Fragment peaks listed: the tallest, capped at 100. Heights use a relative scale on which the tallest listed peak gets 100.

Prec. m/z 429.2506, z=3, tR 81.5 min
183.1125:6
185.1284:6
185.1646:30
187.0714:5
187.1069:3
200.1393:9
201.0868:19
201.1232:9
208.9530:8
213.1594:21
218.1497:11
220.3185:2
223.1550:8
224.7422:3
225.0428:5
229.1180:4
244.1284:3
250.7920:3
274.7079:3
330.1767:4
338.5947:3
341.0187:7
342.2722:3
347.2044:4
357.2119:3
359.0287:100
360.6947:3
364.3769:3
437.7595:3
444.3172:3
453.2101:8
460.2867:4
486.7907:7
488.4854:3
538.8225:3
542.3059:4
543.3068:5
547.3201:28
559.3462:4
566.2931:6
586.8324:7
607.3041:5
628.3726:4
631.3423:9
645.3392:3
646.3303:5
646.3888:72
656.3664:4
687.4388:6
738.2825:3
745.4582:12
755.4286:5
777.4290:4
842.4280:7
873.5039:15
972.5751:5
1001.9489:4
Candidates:
* IAEVGEKDLLAK (confidence 0.99)
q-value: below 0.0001
Observed mass: 1284.730 Da
Residues the ladder does not order: G5-E6, A11-K12
Peaks accounted for:
* 185.1284 = b2
* 200.1393 = y2-18
* 201.1232 = y2-17
* 218.1497 = y2
* 444.3172 = y4
* 486.7907 = y9^2+
* 542.3059 = y10-18^2+
* 559.3462 = y5
* 586.8324 = y11^2+
* 687.4388 = y6
* 842.4280 = b8
* 873.5039 = y8
* 972.5751 = y9
Probably mixed in: IVVSIATR [z=2] - b2 213.1594, y3 347.2044, y4 460.2867, y5 547.3201, y6 646.3888, y7 745.4582

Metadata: Sample origin: Chlorobaculum tepidum TLS. Conditions of this sample: material: whole cell lysate; time: 40 hours post incubation. Proteins were digested with trypsin. Fragmentation by HCD.